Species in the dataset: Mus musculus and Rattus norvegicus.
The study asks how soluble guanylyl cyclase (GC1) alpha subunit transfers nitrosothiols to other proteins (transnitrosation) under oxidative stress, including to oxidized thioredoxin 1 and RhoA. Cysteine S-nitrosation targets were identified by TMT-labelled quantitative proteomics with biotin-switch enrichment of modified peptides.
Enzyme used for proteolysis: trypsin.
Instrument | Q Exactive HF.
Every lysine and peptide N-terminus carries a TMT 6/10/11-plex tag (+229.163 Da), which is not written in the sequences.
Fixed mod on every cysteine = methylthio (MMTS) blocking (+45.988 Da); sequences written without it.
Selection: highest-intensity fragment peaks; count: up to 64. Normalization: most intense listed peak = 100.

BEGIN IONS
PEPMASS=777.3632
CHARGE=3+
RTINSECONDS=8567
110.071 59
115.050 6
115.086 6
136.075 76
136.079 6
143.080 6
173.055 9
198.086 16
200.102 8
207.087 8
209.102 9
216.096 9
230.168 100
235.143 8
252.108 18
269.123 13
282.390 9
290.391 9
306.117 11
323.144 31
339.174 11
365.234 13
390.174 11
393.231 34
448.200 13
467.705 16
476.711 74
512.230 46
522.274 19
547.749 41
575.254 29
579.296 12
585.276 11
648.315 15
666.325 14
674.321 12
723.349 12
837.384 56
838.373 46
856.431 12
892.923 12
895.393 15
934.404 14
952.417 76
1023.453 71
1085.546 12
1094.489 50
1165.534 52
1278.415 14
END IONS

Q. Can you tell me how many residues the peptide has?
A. A total of 21 residues.

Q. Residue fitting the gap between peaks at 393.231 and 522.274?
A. A gap of 129.043 fits glutamate (E), residue mass 129.043.

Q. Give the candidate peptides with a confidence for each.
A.
#1 YEGSGDGGAAAQSLYVANHAY: almost certain

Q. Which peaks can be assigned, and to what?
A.
110.071  immonium H
115.050  internal-GG
115.086  internal-AA-CO
136.075  immonium Y
143.080  internal-AA
173.055  internal-GD
198.086  internal-QS-H2O
200.102  internal-AQ
209.102  internal-HA
216.096  internal-QS
230.168  whole tag
252.108  internal-NH
323.144  internal-ANH
365.234  a1
390.174  y3
393.231  b1
522.274  b2
575.254  y5
579.296  b3
648.315  b4-H2O
666.325  b4
674.321  y6
723.349  b5
837.384  y7
838.373  b6
895.393  b7
934.404  b8-H2O
952.417  b8
1023.453  b9
1094.489  b10
1165.534  b11

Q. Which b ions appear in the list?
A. b1, b2, b3, b4, b5, b6, b7, b8, b9, b10 and b11.